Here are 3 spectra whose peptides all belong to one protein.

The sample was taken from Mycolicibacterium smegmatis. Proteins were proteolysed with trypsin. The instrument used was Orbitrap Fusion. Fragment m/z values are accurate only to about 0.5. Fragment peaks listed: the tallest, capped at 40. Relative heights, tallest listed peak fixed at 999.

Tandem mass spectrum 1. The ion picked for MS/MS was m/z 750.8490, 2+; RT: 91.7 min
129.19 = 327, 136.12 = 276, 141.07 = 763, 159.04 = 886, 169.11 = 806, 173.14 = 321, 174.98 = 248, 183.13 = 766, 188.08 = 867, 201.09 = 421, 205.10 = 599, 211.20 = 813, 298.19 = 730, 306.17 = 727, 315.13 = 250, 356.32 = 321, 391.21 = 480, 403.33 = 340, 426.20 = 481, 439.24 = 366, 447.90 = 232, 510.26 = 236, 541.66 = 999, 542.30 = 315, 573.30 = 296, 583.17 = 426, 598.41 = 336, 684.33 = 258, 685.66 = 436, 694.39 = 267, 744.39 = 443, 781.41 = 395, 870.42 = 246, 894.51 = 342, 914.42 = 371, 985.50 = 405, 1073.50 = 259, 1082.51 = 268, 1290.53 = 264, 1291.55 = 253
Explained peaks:
205.10 → y1 +W
306.17 → y2 +T
744.39 → y5 +HWD
1290.53 → y10
694.39 → y11++ +P
211.20 → b2 +LP
894.51 → b8
447.90 → b8++
598.41 → b10++ +WD
1073.50 → y8-NH3
183.13 → a2
159.04 → imm. W
1291.55 → y10 13C
Best match: LPAEQFAHWDTW
ID confidence: 0.99

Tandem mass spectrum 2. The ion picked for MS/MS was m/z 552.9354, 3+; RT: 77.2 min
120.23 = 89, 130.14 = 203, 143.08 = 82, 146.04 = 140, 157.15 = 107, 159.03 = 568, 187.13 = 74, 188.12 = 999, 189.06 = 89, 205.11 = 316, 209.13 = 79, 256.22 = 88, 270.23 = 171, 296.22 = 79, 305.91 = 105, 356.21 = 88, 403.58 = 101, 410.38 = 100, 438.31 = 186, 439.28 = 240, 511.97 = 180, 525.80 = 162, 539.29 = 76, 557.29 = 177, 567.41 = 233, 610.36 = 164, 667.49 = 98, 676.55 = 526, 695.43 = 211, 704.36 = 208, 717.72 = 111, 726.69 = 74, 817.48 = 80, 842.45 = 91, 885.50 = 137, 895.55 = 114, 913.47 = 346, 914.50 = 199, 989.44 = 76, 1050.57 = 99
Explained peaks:
205.11 → y1 +W
270.23 → b2 +RL
438.31 → b4 +PA
567.41 → b5 +E
695.43 → b6 +Q
842.45 → b7 +F
913.47 → b8 +A
1050.57 → b9 +H
525.80 → b9++
676.55 → b11++ +WD
726.69 → b12++ +T
187.13 → y1-H2O
188.12 → y1-NH3
895.55 → b8-H2O
667.49 → b11-H2O++
539.29 → a5
120.23 → imm. F
159.03 → imm. W
914.50 → b8 13C
Best match: RLPAEQFAHWDTW
ID confidence: 0.99

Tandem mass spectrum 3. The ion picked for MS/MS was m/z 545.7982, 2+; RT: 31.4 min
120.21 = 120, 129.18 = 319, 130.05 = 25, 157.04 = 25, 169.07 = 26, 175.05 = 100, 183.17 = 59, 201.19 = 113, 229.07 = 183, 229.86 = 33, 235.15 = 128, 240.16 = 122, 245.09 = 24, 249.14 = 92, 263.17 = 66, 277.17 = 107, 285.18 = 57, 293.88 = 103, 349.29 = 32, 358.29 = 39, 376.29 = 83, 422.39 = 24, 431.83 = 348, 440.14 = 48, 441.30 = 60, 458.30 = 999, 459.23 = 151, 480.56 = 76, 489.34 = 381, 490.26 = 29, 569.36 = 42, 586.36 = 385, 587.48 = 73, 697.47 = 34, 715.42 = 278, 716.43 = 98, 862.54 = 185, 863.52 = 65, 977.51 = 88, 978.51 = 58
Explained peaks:
175.05 → y1 +R
458.30 → y4 +PVS
586.36 → y5 +K
293.88 → y5++
715.42 → y6 +E
862.54 → y7 +F
431.83 → y7++
977.51 → y8 +D
489.34 → y8++
229.07 → b2 +LD
376.29 → b3 +F
157.04 → y1-H2O
245.09 → y2-NH3
441.30 → y4-NH3
569.36 → y5-NH3
697.47 → y6-H2O
349.29 → y6-H2O++
201.19 → a2
120.21 → imm. F
459.23 → y4 13C
587.48 → y5 13C
716.43 → y6 13C
863.52 → y7 13C
978.51 → y8 13C
Best match: LDFEKPVSR
ID confidence: 0.99

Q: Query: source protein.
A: Nitroreductase (MSMEI_1596, I7G631).

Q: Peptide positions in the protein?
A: LDFEKPVSR (21-29), RLPAEQFAHWDTW (201-213), LPAEQFAHWDTW (202-213).

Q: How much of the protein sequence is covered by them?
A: 10% coverage, from 22 of 213 residues.